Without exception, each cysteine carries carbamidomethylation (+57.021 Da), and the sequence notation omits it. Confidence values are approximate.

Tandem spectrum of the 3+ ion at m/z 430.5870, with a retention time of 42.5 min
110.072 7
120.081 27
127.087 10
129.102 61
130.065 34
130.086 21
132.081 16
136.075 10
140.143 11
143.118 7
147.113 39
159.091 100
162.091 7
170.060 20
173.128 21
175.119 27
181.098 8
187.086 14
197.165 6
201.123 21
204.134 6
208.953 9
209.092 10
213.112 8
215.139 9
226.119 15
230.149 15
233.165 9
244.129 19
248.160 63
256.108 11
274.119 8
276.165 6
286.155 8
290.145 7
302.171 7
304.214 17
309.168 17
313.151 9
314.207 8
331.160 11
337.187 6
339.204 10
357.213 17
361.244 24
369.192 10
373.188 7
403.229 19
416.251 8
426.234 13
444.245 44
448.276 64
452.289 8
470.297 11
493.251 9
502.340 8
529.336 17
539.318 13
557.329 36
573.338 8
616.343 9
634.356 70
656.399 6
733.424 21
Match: DKSLIVWSLTK (possible) / DKSIIVWSITK (unlikely) / DKSIIVWSLTK (unlikely)
Leucine and isoleucine cannot be told apart here.
Measured neutral mass: 1288.739 Da
Peak identities, assuming the first: y1-H2O 129.102, y1-NH3 130.086, y1 147.113, immonium W 159.091, internal SL-CO 173.128, internal SL 201.123, internal LT 215.139, b2-H2O 226.119, y2-H2O 230.149, b2 244.129, y2 248.160, internal WS-H2O 256.108, internal WS 274.119, internal VW 286.155, internal SLT 302.171, y5-NH3²⁺ 309.168, b3-H2O 313.151, internal SLI 314.207, b3 331.160, y3 361.244, internal VWS 373.188, a4 416.251, b4-H2O 426.234, b4 444.245, y4 448.276, a5 529.336, b5-H2O 539.318, b5 557.329, y5-H2O 616.343, y5 634.356, b6 656.399, y6 733.424

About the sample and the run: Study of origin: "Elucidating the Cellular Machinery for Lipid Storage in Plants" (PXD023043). Sample organism: Nicotiana benthamiana. The sample: material: leaf GFP affinity capture eluate; extract: GFP-Trap pull-down, in-gel trypsin digest. Cleaved with trypsin. Data acquired on Q Exactive.